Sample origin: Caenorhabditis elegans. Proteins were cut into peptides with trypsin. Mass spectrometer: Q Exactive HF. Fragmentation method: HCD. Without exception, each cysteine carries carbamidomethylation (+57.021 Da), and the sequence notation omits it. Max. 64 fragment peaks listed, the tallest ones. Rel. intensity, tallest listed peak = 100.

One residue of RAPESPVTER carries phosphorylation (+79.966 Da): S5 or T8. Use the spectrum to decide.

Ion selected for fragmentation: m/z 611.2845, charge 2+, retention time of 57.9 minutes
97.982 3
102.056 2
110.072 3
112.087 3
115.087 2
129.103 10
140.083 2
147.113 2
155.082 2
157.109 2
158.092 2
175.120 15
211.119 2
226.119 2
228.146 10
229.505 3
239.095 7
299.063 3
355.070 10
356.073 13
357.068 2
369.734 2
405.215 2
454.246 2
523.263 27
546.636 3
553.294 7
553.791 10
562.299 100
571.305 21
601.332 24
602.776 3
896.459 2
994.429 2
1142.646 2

With the modification on S5 there is a fit to y3 at 405.215 and y5 at 601.332; with it on T8 there is not. The site is S5, and the peptide is written RAPES(ph)PVTER.

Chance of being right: 0.99
Matched peaks: 102.056 [immonium E]; 112.087 [immonium R-NH3]; 157.109 [y1-H2O]; 158.092 [y1-NH3]; 175.120 [y1]; 211.119 [b2-NH3]; 228.146 [b2]; 405.215 [y3]; 454.246 [b4]; 523.263 [b5-H3PO4]; 562.299 [precursor-H3PO4²⁺]; 601.332 [y5]; 602.776 [precursor-NH3²⁺]; 896.459 [y8-H3PO4]; 994.429 [y8]